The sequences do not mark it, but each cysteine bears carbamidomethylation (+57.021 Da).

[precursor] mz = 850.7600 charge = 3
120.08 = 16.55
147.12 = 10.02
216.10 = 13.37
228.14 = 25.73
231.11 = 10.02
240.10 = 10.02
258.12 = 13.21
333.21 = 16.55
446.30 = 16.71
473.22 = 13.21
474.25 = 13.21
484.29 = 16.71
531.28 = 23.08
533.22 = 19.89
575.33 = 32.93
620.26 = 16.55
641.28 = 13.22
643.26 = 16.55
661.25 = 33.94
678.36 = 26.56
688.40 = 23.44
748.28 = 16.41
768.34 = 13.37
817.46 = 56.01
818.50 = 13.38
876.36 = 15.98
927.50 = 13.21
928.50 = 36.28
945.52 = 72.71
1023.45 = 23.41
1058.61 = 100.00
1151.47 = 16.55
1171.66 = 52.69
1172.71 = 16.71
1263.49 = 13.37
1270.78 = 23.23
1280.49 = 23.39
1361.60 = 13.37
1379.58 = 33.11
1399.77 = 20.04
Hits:
* AMSQDGASQFQEVILQELELSVK, probability 0.99
Modifications: none
Molecular formula: C110H180N28O39S
Bonds covered: 12 of 22
Annotated peaks: 120.08 is imm(F), 216.10 is internal SQ, 333.21 is y(3), 446.30 is y(4), 575.33 is y(5), 643.26 is b(7)-H2O, 661.25 is b(7), 748.28 is b(8), 817.46 is y(7), 876.36 is b(9), 927.50 is y(8)-H2O, 928.50 is y(8)-NH3, 945.52 is y(8), 1058.61 is y(9), 1151.47 is b(11), 1263.49 is b(12)-NH3, 1270.78 is y(11), 1280.49 is b(12), 1361.60 is b(13)-H2O, 1379.58 is b(13), 1399.77 is y(12)

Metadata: Proteolysis: trypsin.